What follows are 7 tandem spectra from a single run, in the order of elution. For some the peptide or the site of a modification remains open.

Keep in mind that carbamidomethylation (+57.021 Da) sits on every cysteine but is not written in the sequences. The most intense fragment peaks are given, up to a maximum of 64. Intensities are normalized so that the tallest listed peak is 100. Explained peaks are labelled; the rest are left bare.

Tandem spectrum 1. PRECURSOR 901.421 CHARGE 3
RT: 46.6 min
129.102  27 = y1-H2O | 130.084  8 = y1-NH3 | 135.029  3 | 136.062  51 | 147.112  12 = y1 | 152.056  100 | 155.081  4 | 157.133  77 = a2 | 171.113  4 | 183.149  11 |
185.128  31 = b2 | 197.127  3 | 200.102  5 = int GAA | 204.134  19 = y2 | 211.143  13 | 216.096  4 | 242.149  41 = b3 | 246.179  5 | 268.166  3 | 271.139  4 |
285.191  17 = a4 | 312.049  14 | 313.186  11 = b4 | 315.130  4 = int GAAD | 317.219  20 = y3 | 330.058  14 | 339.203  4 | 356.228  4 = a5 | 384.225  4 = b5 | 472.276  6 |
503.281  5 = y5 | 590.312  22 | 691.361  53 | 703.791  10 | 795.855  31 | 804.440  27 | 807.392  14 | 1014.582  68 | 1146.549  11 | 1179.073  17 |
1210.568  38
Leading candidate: ALGAADLMEHHSGSQS(+79.97)PLLTTGELGK at M+2 (tentative, 40%); alternatively ALGAADLMEHHSGSQSPLLT(+79.97)TGELGK at M+2 (doubtful, 15%); alternatively ALGAADLMEHHS(+79.97)GSQ(+0.98)SPLLTTGELGK at M+1 (doubtful, 15%); alternatively ALGAADLMEHHSGSQSPLLTT(+79.97)GELGK at M+2 (doubtful, 10%); alternatively anything else (doubtful, 20%)

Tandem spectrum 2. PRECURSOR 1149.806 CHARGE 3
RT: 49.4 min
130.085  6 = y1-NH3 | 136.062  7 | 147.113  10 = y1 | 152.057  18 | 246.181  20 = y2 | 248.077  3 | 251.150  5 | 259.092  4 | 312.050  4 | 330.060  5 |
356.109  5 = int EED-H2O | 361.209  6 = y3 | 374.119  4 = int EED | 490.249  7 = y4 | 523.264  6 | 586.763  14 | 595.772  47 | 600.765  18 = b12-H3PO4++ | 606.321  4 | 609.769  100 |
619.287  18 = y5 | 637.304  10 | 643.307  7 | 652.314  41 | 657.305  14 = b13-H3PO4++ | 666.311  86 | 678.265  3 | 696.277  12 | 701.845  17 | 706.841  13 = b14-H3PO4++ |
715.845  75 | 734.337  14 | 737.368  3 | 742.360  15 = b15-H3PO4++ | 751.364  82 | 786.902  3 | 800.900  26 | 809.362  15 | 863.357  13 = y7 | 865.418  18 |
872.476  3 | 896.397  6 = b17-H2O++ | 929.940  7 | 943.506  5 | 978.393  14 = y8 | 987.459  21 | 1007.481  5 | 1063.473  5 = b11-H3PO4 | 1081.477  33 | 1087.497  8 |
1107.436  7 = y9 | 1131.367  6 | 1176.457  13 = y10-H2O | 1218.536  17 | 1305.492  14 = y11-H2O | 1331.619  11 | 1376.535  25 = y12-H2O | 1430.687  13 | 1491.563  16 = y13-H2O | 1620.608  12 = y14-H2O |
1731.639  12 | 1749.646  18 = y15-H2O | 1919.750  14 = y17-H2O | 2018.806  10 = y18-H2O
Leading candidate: CGS(+79.97)GPVHISGQ(+0.98)HLVAVEEDAESEDEDEEDVK (fairly confident, 85%); alternatively anything else (doubtful, 15%)
Formula: C137H212N37O63PS

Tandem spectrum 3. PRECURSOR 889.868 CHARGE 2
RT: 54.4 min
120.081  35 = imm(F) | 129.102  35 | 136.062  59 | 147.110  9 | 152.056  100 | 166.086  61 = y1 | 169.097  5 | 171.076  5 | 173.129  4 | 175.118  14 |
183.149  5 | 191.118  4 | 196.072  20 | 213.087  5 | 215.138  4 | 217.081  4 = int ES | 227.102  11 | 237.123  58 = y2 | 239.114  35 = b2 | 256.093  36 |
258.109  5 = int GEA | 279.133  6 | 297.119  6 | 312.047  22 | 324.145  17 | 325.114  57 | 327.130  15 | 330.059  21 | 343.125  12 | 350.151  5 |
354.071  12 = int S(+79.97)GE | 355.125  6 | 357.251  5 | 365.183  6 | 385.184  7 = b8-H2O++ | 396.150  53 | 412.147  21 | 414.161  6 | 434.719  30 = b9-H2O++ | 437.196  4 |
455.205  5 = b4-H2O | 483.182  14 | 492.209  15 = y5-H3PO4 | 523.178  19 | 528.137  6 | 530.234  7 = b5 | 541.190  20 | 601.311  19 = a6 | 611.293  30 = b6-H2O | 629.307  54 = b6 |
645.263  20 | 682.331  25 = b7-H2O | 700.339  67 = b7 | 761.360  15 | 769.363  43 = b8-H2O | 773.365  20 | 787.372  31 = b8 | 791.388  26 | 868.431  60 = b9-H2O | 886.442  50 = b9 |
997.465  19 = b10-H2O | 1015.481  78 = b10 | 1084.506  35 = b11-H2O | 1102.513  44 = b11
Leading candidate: HTFSGVASVESSS(+79.97)GEAF (fairly confident, 85%); alternatively HTFSGVASVESS(+79.97)SGEAF (doubtful, 10%)
Formula: C73H108N19O31P

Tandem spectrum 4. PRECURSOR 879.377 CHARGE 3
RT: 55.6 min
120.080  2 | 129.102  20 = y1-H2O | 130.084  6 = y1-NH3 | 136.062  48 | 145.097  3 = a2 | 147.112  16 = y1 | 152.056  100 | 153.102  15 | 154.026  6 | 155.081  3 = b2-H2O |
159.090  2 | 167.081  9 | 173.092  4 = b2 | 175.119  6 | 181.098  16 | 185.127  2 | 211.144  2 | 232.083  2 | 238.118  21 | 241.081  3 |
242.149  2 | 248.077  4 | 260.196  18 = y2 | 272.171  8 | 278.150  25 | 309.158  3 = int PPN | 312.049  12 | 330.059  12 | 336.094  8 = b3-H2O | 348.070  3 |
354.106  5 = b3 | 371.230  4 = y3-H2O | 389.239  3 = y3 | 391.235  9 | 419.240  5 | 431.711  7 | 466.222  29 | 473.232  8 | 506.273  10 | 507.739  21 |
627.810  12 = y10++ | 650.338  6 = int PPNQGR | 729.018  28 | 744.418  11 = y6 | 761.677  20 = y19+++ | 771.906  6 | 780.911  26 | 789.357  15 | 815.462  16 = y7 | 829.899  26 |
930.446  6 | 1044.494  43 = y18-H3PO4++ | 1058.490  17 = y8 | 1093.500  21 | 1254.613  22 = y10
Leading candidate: ATT(+79.97)PPNQGRPDS(+79.97)PVY(+79.97)ANLQELK (leaning, 80%); alternatively AT(+79.97)TPPNQGRPDS(+79.97)PVY(+79.97)ANLQELK (doubtful, 10%)

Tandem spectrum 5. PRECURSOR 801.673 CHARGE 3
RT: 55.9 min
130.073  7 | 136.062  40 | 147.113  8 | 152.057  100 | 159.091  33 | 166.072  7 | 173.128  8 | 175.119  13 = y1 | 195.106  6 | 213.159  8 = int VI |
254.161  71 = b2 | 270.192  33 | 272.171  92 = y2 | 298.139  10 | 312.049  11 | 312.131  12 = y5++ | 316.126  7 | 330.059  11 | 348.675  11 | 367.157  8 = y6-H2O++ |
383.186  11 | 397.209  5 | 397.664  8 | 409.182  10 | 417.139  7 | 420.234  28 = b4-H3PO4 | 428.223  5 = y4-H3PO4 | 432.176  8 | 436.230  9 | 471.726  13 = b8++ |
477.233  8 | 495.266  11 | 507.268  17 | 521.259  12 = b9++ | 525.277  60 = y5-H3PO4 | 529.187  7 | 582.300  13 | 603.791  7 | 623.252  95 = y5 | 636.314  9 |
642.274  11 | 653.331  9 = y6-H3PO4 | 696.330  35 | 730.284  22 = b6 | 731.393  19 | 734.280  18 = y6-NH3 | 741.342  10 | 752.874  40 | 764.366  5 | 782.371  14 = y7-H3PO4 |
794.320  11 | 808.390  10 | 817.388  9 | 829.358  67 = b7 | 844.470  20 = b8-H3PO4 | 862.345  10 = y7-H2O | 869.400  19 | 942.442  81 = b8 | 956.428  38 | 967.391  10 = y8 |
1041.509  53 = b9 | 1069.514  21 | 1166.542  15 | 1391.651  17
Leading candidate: RPPS(+79.97)PDVIVLS(+79.97)DSEQPSS(+79.97)PR (fairly confident, 90%); alternatively RPPS(+79.97)PDVIVLS(+79.97)DSEQPS(+79.97)SPR (doubtful, 10%)
Formula: C92H154N27O42P3

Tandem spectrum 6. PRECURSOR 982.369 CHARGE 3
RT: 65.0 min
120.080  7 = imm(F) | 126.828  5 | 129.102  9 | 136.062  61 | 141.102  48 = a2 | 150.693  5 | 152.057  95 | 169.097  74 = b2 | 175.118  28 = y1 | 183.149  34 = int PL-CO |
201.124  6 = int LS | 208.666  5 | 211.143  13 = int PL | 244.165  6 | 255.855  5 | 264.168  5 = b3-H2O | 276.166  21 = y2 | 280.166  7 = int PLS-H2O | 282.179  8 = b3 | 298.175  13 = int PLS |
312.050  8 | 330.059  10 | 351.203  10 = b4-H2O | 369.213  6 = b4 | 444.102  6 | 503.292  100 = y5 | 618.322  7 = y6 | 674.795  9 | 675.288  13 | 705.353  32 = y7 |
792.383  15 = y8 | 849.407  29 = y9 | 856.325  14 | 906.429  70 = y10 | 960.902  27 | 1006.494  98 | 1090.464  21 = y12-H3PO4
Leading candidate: APLSFTNPLHS(+79.97)DDS(+79.97)DS(+79.97)DGGSSDGAVTR (doubtful, 30%); alternatively APLSFT(+79.97)NPLHS(+79.97)DDSDS(+79.97)DGGSSDGAVTR (doubtful, 25%); alternatively APLSFT(+79.97)NPLHSDDS(+79.97)DS(+79.97)DGGSSDGAVTR (doubtful, 20%); alternatively anything else (doubtful, 25%)

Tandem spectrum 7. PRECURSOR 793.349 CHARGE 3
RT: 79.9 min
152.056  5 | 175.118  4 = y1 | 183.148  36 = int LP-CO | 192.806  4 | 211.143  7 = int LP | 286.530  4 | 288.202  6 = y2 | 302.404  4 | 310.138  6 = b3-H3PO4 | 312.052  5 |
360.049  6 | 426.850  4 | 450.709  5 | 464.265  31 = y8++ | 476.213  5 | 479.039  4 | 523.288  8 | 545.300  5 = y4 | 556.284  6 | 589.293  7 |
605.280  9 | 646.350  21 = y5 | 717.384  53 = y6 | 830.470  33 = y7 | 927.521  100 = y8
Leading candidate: EPT(+79.97)PS(+79.97)IASDIS(+79.97)LPIATQELR (doubtful, 30%); alternatively EPT(+79.97)PSIAS(+79.97)DIS(+79.97)LPIATQELR (doubtful, 25%); alternatively EPT(+79.97)PS(+79.97)IAS(+79.97)DISLPIATQELR (doubtful, 20%); alternatively EPTPS(+79.97)IAS(+79.97)DIS(+79.97)LPIATQELR (doubtful, 10%); alternatively anything else (doubtful, 15%)

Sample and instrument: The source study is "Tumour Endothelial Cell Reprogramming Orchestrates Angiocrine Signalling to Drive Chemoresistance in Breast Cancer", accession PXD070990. Organism: Mus musculus. Sample details: strain: MMTV-PyMT tumour-derived cancer cells; material: cultured tumour epithelial cells; time: 2 days; extract: phosphopeptides (TiO2 enrichment). The protease here was trypsin. Instrument used: Q Exactive.